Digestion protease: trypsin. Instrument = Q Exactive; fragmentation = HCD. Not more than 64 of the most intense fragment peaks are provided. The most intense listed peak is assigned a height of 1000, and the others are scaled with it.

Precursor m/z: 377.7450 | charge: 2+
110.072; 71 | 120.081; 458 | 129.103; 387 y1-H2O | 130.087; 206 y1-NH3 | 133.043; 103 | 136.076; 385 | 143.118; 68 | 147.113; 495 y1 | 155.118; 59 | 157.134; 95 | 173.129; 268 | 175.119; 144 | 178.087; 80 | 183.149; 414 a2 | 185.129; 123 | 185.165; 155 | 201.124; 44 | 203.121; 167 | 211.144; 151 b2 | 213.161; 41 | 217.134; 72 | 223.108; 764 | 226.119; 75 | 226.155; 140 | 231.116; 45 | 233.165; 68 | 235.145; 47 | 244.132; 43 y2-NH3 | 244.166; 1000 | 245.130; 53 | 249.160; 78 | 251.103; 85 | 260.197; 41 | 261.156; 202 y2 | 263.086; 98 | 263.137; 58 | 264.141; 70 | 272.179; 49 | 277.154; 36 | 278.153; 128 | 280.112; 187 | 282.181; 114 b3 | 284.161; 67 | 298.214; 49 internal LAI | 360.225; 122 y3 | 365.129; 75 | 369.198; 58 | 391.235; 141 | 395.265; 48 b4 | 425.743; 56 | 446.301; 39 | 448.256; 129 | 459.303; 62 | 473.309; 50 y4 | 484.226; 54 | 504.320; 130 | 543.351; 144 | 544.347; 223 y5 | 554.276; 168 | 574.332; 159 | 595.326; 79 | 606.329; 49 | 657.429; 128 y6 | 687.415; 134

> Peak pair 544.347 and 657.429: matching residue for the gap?
The gap comes to 113.082. The residue that fits is leucine or isoleucine (L/I), residue mass 113.084.

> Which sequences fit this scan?
PLAIVNK
Confidence: 99%

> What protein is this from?
Cytoplasmic dynein 1 heavy chain 1 (DYNC1H1, Q14204, Homo sapiens), residues 761 to 767; number of other genes with the same peptide: 22.

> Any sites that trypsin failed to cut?
Zero missed sites.

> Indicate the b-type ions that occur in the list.
b2, b3 and b4.